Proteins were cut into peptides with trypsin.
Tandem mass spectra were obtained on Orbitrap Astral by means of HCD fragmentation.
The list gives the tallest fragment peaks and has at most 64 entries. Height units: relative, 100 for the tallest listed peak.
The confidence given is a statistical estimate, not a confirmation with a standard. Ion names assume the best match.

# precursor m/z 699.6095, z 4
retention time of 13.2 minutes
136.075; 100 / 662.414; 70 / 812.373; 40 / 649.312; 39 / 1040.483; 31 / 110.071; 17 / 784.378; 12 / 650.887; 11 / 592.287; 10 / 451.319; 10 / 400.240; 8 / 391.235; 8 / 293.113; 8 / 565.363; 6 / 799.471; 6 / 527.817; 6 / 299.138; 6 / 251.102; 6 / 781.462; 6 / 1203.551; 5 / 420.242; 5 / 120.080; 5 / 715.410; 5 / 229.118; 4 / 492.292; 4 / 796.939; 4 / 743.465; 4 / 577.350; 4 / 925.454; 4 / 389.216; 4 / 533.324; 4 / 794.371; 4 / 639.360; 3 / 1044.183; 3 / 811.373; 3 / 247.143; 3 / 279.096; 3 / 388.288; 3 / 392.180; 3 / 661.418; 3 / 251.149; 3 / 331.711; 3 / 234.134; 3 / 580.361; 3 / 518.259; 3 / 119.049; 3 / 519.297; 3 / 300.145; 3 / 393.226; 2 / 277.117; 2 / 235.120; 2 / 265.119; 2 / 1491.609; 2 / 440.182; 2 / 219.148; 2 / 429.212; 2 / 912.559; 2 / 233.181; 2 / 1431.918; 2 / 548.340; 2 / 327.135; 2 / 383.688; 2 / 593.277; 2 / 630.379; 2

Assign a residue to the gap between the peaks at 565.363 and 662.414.
The interval measures 97.051 and matches proline (P), residue mass 97.053.

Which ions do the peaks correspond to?
110.071 immonium H | 120.080 immonium F | 136.075 immonium Y | 219.148 int FV-28 | 229.118 int ID | 235.120 int HP | 247.143 int FV | 251.102 int DY-28 | 251.149 int LH | 265.119 int YE-28 | 277.117 int EF | 279.096 int DY | 293.113 int YE | 299.138 int YY-28 | 327.135 int YY | 331.711 y3^2+ | 389.216 int FVAA | 392.180 int YID | 393.226 int AALH | 400.240 y4^2+ | 420.242 b1 | 440.182 int YEF | 451.319 y1 | 492.292 y6^2+ | 519.297 y7-17^2+ | 527.817 y7^2+ | 548.340 y2-17 | 565.363 y2 | 577.350 y8^2+ | 592.287 b3 | 649.312 b4 | 650.887 y9^2+ | 662.414 y3 | 715.410 y10^2+ | 781.462 y4-18 | 784.378 a5 | 794.371 b5-18 | 796.939 y11^2+ | 799.471 y4 | 812.373 b5 | 912.559 y5 | 925.454 b6 | 1040.483 b7 | 1203.551 b8

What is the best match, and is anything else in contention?
1. [+304.2071]-DGDGYIDYYEFVAALHPNK[+304.2071] (high)